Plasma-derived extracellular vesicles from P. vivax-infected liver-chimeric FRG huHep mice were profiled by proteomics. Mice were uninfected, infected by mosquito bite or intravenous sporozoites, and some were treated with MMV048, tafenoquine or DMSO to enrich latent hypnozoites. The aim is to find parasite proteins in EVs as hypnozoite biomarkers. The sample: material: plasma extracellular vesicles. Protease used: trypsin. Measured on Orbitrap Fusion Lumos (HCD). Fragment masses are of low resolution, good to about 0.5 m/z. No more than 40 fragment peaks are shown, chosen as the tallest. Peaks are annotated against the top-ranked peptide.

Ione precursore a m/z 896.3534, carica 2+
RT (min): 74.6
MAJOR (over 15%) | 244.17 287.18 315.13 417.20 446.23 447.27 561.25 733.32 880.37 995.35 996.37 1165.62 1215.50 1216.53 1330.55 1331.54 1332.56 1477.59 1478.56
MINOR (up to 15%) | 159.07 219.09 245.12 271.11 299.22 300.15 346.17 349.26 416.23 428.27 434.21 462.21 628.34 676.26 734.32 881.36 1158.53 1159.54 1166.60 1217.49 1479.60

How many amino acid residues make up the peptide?
17 amino acid residues.

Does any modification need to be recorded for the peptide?
No modifications to list.

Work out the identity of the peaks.
ion	m/z
y3 +SDK	349.26
y4 +P	446.23
y5 +D	561.25
y6 +D	676.26
y7 +G	733.32
y8 +F	880.37
y9 +D	995.35
y10 +Y	1158.53
y11 +G	1215.50
y12 +D	1330.55
y13 +F	1477.59
b3 +AGD	244.17
b4 +A	315.13
b5 +F	462.21
y4-H2O	428.27
a4	287.18
a5	434.21
y4 M+1	447.27
y7 M+1	734.32
y8 M+1	881.36
y9 M+1	996.37
y10 M+1	1159.54
y11 M+1	1216.53
y12 M+1	1331.54
y13 M+1	1478.56

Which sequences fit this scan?
AGDAFDGYDFGDDPSDK (very high)

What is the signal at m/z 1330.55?
The ion y12 gives the peak at m/z 1330.55; it corresponds to the last 12 residues (DGYDFGDDPSDK), charge 1+.

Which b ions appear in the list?
b3, b4 and b5.

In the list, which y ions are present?
y3, y4, y5, y6, y7, y8, y9, y10, y11, y12 and y13.